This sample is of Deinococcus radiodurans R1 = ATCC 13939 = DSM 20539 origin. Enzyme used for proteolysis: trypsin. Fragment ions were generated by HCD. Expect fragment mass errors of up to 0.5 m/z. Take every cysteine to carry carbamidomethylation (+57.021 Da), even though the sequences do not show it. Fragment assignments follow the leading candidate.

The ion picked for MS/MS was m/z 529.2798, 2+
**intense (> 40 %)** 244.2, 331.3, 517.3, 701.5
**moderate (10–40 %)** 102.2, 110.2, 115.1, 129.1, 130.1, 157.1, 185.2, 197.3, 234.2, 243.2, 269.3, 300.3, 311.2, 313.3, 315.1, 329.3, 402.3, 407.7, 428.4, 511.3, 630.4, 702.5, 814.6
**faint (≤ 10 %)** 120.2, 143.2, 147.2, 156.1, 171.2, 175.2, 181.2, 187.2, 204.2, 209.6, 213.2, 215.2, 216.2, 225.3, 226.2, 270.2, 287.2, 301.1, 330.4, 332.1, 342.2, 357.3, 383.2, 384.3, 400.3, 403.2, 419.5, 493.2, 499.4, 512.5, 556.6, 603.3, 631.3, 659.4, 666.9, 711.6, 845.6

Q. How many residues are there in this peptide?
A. It has 11 residues.

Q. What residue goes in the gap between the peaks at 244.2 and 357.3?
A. The peaks are 113.1 apart, matching leucine or isoleucine (L/I) with residue mass 113.1.

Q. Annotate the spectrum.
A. {"147.2": "y1", "234.2": "y2", "331.3": "y3", "402.3": "y4", "517.3": "y5", "630.4": "y6", "701.5": "y7", "814.6": "y8", "407.7": "y8^2+", "115.1": "b2", "244.2": "b3", "357.3": "b4", "428.4": "b5", "129.1": "y1-H2O", "313.3": "y3-H2O", "499.4": "y5-H2O", "329.3": "a4", "400.3": "a5", "216.2": "a3 or y2-H2O", "403.2": "y4 M+1", "631.3": "y6 M+1", "702.5": "y7 M+1"}

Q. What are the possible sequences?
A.
- GGEIALDAPSK, probability 0.99

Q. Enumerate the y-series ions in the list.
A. y1, y2, y3, y4, y5, y6, y7 and y8.

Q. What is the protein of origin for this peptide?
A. ABC transporter, ATP-binding protein (DR_2198, Q9RSC7), residues 225 to 235.

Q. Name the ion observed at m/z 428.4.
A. The m/z 428.4 peak is b5, meaning the first 5 residues (GGEIA), charge 1+.

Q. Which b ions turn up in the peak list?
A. b2, b3, b4 and b5.